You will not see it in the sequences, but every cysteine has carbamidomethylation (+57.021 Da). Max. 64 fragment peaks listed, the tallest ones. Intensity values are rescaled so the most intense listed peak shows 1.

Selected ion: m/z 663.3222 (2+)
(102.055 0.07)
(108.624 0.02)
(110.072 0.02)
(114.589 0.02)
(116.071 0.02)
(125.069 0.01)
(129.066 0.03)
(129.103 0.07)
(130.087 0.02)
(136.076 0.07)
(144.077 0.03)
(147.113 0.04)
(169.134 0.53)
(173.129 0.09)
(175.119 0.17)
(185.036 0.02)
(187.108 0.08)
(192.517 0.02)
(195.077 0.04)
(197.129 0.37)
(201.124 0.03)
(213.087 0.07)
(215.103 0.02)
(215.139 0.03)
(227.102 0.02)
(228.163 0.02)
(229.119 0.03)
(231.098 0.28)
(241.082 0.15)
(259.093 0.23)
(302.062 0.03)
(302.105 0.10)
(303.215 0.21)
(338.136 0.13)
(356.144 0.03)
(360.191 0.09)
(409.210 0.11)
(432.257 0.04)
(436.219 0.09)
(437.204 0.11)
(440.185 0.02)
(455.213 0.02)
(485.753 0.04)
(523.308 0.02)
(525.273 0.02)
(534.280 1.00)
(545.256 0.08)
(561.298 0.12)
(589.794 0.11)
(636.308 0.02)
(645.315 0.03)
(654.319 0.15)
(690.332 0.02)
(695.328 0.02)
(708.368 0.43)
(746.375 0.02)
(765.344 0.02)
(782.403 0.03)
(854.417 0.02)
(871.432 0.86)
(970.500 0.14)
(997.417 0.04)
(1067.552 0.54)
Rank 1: EEPVYFEEKR (prob. 0.99)
Theoretical neutral mass: 1324.6299 Da
Mass error: -0.1 ppm
Bond coverage: 8 of 9
Order not fixed by the main ion series: none
Assignments: 175.119 (y1) | 303.215 (y2) | 432.257 (y3) | 561.298 (y4) | 708.368 (y5) | 871.432 (y6) | 436.219 (y6++) | 970.500 (y7) | 485.753 (y7++) | 1067.552 (y8) | 534.280 (y8++) | 259.093 (b2) | 356.144 (b3) | 455.213 (b4) | 765.344 (b6) | 525.273 (y8-H2O++) | 589.794 (y9-H2O++) | 241.082 (b2-H2O) | 338.136 (b3-H2O) | 437.204 (b4-H2O) | 102.055 (a1) | 231.098 (a2) | 654.319 (parent-H2O++) | 169.134 (int. PV-CO) | 197.129 (int. PV) | 227.102 (int. EP) | 360.191 (int. PVY) | 440.185 (int. YFE) | 136.076 (imm. Y)

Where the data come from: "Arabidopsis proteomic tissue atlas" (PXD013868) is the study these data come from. The origin of the sample is Arabidopsis thaliana. Sample details: strain: Columbia-0; genotype: wild type. Digestion protease: trypsin. Precursors were fragmented using HCD; instrument: Q Exactive HF.